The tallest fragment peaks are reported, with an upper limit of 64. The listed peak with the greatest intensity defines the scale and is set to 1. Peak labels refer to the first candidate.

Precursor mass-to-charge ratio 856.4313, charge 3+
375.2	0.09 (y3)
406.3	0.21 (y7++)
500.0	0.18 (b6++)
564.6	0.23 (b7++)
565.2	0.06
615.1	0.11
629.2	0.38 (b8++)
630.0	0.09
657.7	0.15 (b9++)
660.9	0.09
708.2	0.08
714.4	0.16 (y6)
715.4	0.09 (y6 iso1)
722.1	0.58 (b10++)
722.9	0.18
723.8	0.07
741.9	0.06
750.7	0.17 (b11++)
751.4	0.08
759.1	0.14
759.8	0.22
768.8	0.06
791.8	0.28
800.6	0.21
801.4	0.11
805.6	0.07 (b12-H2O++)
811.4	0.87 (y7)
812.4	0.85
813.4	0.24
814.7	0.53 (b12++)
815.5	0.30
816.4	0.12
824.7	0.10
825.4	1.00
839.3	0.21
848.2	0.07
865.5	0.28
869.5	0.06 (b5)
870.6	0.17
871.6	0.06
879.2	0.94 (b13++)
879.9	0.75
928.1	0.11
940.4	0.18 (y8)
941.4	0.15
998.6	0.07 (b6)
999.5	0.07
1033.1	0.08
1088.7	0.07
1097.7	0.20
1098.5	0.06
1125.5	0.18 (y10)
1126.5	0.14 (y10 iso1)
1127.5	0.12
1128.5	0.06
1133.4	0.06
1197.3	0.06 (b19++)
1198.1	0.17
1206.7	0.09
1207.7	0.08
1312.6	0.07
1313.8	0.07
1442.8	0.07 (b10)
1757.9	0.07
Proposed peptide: (+229.16)-RQELLEEEGEGQEPPLEAER
Confidence in the match: 99%
Next best: none found
Precursor error: +0.3 ppm | Explained intensity: 42% | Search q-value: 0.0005 | Protein match: Capping protein-inhibiting regulator of actin dynamics (CRACD, Q6ZU35) | Position in protein: 266-285 | Order not shown by the fragments: R1-L5, P15-E17, A18-E19

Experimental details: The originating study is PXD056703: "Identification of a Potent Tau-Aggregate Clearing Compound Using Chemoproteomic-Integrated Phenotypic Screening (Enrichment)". The material is from Homo sapiens. Chemoproteomic target identification for a tau-aggregate clearing compound: SH-SY5Y cells were treated with photoaffinity/alkyne probe compounds with or without excess competitor compound, and probe-labelled proteins were enriched and quantified by TMT multiplexing. The study aims to find the protein targets (e.g. ER thioredoxin-domain proteins) that mediate tau aggregate clearance. Sample conditions: strain: SH-SY5Y; material: cell lysate; extract: streptavidin enrichment of probe-labelled proteins. The digestion used trypsin. Acquired on Orbitrap Fusion Lumos with CID. Fragments were measured at unit resolution, so match them within 0.5 m/z.